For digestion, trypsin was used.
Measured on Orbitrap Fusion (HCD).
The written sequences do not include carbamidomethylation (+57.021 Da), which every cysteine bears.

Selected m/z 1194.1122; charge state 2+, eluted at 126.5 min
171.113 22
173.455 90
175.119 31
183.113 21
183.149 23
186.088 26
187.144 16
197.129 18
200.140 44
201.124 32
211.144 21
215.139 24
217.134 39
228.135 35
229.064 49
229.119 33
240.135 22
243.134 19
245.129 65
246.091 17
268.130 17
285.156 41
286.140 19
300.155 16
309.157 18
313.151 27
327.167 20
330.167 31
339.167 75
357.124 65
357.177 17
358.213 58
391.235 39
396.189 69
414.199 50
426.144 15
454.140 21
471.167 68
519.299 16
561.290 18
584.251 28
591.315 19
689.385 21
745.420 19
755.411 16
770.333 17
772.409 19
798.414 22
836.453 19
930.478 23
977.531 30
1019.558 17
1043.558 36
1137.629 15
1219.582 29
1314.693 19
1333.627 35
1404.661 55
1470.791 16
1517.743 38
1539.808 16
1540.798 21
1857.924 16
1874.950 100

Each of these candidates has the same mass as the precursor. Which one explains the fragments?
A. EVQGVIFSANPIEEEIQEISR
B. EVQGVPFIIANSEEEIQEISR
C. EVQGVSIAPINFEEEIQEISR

Option B: EVQGVPFIIANSEEEIQEISR.

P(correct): 99%
Peaks accounted for: [(175.119, "y1"), (201.124, "a2"), (229.119, "b2"), (285.156, "int. VQG"), (330.167, "int. EIS"), (339.167, "b3-H2O"), (357.177, "b3"), (358.213, "y3-NH3"), (396.189, "b4-H2O"), (414.199, "b4"), (745.420, "y6"), (1219.582, "y10"), (1333.627, "y11"), (1404.661, "y12"), (1517.743, "y13"), (1857.924, "y16-NH3"), (1874.950, "y16")]